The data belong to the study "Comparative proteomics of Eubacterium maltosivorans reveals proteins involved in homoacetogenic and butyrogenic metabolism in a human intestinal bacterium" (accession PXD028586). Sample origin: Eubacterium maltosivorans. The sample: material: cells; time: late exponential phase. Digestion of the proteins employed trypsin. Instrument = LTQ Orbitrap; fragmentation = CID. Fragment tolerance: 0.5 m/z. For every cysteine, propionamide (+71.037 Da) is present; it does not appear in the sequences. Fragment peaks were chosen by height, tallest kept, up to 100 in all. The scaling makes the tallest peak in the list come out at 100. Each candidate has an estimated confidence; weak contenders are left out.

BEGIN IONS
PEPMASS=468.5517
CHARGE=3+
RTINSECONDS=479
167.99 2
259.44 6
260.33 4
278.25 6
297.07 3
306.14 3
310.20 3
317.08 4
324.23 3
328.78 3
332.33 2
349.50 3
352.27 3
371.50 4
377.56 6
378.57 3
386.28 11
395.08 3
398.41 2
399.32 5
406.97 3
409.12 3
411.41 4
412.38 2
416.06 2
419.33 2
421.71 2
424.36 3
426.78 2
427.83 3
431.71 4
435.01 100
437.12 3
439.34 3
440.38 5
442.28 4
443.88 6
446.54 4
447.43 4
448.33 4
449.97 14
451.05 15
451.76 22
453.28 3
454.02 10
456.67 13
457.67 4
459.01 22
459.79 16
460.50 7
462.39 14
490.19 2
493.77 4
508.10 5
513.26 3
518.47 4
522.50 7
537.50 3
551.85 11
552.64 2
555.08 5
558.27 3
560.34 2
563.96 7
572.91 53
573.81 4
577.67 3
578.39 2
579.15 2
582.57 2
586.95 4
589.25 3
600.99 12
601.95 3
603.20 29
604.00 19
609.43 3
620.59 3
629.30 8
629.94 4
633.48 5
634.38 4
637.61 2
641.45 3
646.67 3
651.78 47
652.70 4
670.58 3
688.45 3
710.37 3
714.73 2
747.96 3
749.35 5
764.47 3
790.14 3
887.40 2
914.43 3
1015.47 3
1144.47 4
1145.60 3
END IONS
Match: TPGREDDDEEIK
Estimated probability: 0.99
Alternatives: nothing close
Modified residues: none | Molecular formula: C56H90N16O26 | Theoretical neutral mass: 1402.6212 Da | Precursor mass error: +8.6 ppm | Matched intensity: 35% | Protein: PTS glucose transporter subunit IIA (CPZ25_020425, A0A4P9CF28) | Residues: 449-460 | Species: Eubacterium maltosivorans | Order not shown by the fragments: G3-D7, D8-E9, I11-K12
Fragment ions: 603.20 is y10++; 651.78 is y11++; 386.28 is b7++; 1015.47 is b9; 1144.47 is b10; 572.91 is b10++; 435.01 is y11+++ or b8-H2O++; 1145.60 is b10 isotope